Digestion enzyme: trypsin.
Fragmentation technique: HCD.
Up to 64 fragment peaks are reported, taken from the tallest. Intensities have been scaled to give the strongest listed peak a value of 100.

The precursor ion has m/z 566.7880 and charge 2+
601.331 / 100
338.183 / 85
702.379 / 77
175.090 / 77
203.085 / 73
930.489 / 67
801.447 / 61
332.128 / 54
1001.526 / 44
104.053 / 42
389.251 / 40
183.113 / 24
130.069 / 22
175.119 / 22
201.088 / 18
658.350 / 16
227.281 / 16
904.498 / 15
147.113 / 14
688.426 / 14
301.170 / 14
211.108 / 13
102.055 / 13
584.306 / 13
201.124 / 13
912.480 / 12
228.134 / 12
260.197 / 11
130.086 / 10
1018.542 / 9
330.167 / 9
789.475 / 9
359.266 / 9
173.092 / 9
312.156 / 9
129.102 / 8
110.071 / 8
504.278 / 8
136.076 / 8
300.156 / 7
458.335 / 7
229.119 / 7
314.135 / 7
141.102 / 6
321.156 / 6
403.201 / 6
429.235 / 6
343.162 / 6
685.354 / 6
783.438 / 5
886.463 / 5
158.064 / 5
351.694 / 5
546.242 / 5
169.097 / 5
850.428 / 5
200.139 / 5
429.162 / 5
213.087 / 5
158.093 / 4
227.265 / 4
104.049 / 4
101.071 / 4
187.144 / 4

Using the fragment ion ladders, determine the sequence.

At charge 2+, a precursor m/z of 566.7880 gives a neutral mass of 1131.561 Da.

Series: y; read from: C-terminus; start: water plus a proton (19.018):
y1 175.119: +156.101 = R
y3 389.251: +214.132 = tentatively L/I + T, order unknown
y4 504.278: +115.027 = D
y5 601.331: +97.053 = P
y6 702.379: +101.048 = T
y7 801.447: +99.068 = V
y8 930.489: +129.042 = E
y9 1001.526: +71.037 = A
What is left from the last y ion to MH+: 131.04 = M

b ladder from the N-terminus, baseline proton = 1.007:
b2 203.085: +202.078 = tentatively A + M, or C + V, or D + S, or T + T, order unknown
b3 332.128: +129.043 = E

Putting the steps together: MAEVTPD[214.132]R. This is not a full sequence.

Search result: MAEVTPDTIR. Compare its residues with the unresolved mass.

The gap of 214.132 is TI, calculated 214.132.
The peptide's calculated mass is 1131.559 Da.

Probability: 99%
Fragment matches:
m/z 601.33: y5
m/z 702.38: y6
m/z 175.09: a2
m/z 203.09: b2
m/z 930.49: y8
m/z 801.45: y7
m/z 332.13: b3
m/z 1001.53: y9
m/z 104.05: immonium M
m/z 389.25: y3
m/z 183.11: int. VT-H2O
m/z 175.12: y1
m/z 201.09: int. AE
m/z 301.17: y5²⁺
m/z 211.11: int. EV-H2O
m/z 102.06: immonium E
m/z 584.31: y5-NH3
m/z 201.12: int. VT
m/z 912.48: y8-H2O
m/z 330.17: int. EVT
m/z 173.09: int. AE-CO
m/z 312.16: int. EVT-H2O
m/z 504.28: y4
m/z 300.16: int. AEV
m/z 229.12: int. EV
m/z 314.14: int. TPD
m/z 685.35: y6-NH3
m/z 783.44: y7-H2O
m/z 351.69: y6²⁺
m/z 213.09: int. PD
m/z 158.09: y1-NH3